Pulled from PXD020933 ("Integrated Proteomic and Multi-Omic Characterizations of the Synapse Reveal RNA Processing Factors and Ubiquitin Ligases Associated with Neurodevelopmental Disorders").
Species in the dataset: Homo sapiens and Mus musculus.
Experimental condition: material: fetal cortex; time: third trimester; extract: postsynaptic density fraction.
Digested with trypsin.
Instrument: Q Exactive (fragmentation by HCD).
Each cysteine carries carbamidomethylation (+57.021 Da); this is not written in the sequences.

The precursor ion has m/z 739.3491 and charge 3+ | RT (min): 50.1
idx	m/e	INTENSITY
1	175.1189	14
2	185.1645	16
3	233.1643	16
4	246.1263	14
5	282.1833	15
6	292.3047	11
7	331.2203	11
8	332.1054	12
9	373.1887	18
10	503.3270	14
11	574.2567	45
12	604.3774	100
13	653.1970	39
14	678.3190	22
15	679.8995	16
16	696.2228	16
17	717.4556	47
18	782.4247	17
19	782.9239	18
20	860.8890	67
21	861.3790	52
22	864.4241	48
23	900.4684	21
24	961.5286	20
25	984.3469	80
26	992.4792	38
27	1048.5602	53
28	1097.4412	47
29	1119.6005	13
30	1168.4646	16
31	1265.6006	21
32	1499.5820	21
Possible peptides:
1. CEECGKVFSAHSALSIHQR [low, 60%]
2. anything else [low, 40%]
Measured neutral mass: 2215.025 Da
Fragment annotation:
ion	m/z
y(1)	175.1189
y(14)-NH3 2+	782.4247
y(14)-NH3 2+ 13C	782.9239
y(9)	1048.5602
b(9)	1097.4412
y(10)	1119.6005
b(10)	1168.4646
Probable co-eluting peptide: LVCLQSVCNSGLK (2+, m/z 739.38): b(3) 373.1887, y(6) 678.3190, y(8) 864.4241, y(9) 992.4792, y(11) 1265.6006